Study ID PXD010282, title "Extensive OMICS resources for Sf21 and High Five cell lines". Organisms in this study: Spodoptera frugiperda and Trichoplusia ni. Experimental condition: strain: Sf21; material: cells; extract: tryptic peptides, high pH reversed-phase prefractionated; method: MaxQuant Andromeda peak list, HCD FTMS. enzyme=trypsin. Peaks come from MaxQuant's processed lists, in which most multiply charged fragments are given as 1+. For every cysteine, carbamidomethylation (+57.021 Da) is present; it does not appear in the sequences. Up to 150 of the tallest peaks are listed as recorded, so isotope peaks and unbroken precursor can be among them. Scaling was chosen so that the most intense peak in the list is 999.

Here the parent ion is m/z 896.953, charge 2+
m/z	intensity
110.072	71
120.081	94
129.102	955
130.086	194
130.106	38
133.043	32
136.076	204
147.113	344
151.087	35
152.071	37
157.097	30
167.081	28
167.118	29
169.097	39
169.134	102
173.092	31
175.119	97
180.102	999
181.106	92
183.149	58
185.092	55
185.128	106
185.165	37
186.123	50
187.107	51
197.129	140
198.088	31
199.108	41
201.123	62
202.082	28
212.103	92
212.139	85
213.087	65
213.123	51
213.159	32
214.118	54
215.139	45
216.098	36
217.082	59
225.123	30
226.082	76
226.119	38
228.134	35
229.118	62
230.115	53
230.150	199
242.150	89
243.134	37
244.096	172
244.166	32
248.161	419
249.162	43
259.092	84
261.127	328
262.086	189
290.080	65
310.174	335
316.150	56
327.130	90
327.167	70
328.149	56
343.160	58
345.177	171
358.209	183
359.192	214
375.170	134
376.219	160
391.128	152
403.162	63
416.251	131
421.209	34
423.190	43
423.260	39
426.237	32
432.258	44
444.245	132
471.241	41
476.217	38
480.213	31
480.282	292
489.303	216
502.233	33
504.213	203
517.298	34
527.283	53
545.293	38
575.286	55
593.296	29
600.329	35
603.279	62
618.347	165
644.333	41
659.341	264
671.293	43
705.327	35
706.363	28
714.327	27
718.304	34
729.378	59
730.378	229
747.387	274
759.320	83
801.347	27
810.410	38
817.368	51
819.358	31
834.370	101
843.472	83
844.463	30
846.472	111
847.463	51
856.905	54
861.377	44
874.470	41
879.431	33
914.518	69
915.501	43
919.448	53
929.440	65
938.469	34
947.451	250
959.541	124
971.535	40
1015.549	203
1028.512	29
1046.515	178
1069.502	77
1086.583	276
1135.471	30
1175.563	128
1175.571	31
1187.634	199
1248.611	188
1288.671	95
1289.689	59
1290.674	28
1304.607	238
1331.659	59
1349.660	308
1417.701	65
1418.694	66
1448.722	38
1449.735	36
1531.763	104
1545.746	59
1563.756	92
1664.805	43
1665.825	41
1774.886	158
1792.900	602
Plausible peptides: {"KTDVTCELVEELQTK": "very high, 99%"}
PTMs: only the fixed ones
Chemical formula: C75H129N19O29S
Monoisotopic mass: 1791.8924 Da
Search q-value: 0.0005
Neutral mass: 1791.891 Da
Stretches of unproven order: none
Labelled peaks: y1+ at 147.113, y2+ at 248.161, y3+ at 376.219, y4+ at 489.303, y5+ at 618.347, y6+ at 747.387, y8+ at 959.541, y10+ at 1248.611, y11+ at 1349.660, y12+ at 1448.722, y13+ at 1563.756, y14+ at 1664.805, b2+ at 230.150, b3+ at 345.177, b4+ at 444.245, b5+ at 545.293, b6+ at 705.327, b7+ at 834.370, b8+ at 947.451, b9+ at 1046.515, b10+ at 1175.563, b11+ at 1304.607, b12+ at 1417.701, b13+ at 1545.746, y1-H2O+ at 129.102, y1-NH3+ at 130.086, y3-H2O+ at 358.209, y3-NH3+ at 359.192, y5-H2O+ at 600.329, y6-H2O+ at 729.378, y11-H2O+ at 1331.659, b2-H2O+ at 212.139, b2-NH3+ at 213.123, b3-H2O+ at 327.167, b3-NH3+ at 328.149, b4-H2O+ at 426.237, b5-H2O+ at 527.283, b8-H2O+ at 929.440, b9-H2O+ at 1028.512, a4+ at 416.251, a5+ at 517.298, prec+ at 1792.900, internal TDV at 316.150, internal TCE at 391.128, internal CEL at 403.162, internal CELV at 502.233, internal TCEL at 504.213, Imm-C(cam) at 133.043, y1-H2O+ M+1 at 130.106, y2+ M+1 at 249.162, b12+ M+1 at 1418.694, y12+ M+1 at 1449.735